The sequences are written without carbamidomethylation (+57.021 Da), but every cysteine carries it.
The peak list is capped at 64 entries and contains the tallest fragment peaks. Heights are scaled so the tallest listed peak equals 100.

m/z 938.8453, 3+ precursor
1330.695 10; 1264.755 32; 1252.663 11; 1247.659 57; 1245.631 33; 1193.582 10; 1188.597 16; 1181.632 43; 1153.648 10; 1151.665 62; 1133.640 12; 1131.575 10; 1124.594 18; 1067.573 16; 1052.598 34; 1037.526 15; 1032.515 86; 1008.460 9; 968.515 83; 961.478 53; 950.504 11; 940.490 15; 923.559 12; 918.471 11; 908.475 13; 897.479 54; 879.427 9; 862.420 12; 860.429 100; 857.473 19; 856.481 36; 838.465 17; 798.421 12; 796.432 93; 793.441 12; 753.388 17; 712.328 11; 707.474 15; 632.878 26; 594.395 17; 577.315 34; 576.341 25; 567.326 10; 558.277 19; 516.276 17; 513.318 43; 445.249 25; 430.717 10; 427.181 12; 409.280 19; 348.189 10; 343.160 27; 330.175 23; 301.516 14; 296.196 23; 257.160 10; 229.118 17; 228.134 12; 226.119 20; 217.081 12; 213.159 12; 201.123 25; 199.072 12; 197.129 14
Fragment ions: 577.32 -> y5+, 860.43 -> y8+, 430.72 -> y8++, 961.48 -> y9+, 1032.52 -> y10+, 1131.58 -> y11+, 1188.60 -> y12+, 1245.63 -> y13+, 229.12 -> b2+, 558.28 -> b5+, 856.48 -> b8+, 1052.60 -> b10+, 1151.67 -> b11+, 576.34 -> b11++, 1264.76 -> b12+, 632.88 -> b12++, 513.32 -> y5-CH4SO+, 796.43 -> y8-CH4SO+, 897.48 -> y9-CH4SO+, 968.52 -> y10-CH4SO+, 1252.66 -> y14-CH4SO+, 427.18 -> b4-H2O+, 838.47 -> b8-H2O+, 567.33 -> b11-H2O++, 1181.63 -> b25-H2O++, 201.12 -> a2+, 197.13 -> PV internal, 199.07 -> SE-H2O internal, 213.16 -> VL internal, 217.08 -> SE internal, 228.13 -> GVA internal, 296.20 -> PVV internal, 348.19 -> LFS internal, 409.28 -> LPVV internal
Putative IDs:
- EVSELGKLPVVLFSAGGVATPADAALM[Oxidation]R | 90%
PTMs: oxidation on M27 | Monoisotopic mass: 2813.4997 Da | Error: +5.1 ppm | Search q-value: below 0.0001 | From protein: Pyridoxal 5'-phosphate synthase subunit PdxS (pdxS, A0ABY6I5F9) | Location: 206-233 | Taxon: Streptomyces peucetius | Measured neutral mass: 2813.514 Da

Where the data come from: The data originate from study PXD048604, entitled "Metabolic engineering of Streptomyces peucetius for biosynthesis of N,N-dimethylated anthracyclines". This sample is of Streptomyces peucetius subsp. caesius origin. Peptides were produced with trypsin as the protease. The mass spectrometer used was Q Exactive HF, with HCD as the fragmentation method.